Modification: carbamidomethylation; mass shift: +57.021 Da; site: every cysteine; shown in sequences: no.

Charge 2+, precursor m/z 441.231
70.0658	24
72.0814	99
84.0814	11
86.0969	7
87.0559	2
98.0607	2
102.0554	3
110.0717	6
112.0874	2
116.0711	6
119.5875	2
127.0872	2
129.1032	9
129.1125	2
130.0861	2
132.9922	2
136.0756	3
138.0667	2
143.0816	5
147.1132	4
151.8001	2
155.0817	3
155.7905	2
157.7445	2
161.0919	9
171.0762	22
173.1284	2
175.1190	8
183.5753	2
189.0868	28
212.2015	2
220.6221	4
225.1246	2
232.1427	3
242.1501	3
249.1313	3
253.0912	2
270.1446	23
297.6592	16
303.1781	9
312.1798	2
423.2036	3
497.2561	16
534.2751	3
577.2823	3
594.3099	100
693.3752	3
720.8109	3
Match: STVPGHAGR, 0.99
PTMs: none
Calculated mass: 880.4515 Da
Intensity explained: 81%
Bond coverage: 7 of 8
Organism: Homo sapiens
Measured neutral mass: 880.447 Da
Residues whose order the peaks leave open: S1-T2
Matched peaks: 70.0658 immonium P | 72.0814 immonium V | 110.0717 immonium H | 112.0874 immonium R-NH3 | 127.0872 internal PG-CO | 129.1125 immonium R | 155.0817 internal PG | 161.0919 a2+ | 171.0762 b2-H2O+ | 175.1190 y1+ | 189.0868 b2+ | 220.6221 y4++ | 232.1427 y2+ | 249.1313 y5++ | 270.1446 b3-H2O+ | 297.6592 y6++ | 303.1781 y3+ | 497.2561 y5+ | 577.2823 y6-NH3+ | 594.3099 y6+ | 693.3752 y7+

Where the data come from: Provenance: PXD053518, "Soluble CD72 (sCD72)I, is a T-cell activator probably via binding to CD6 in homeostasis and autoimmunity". This sample is of Homo sapiens origin. Sample conditions: material: activated CD4+ T cells; clinical group: healthy; extract: anti-V5 immunoprecipitation, in-gel tryptic digest. enzyme=trypsin. Instrument: Q Exactive HF (fragmentation by HCD).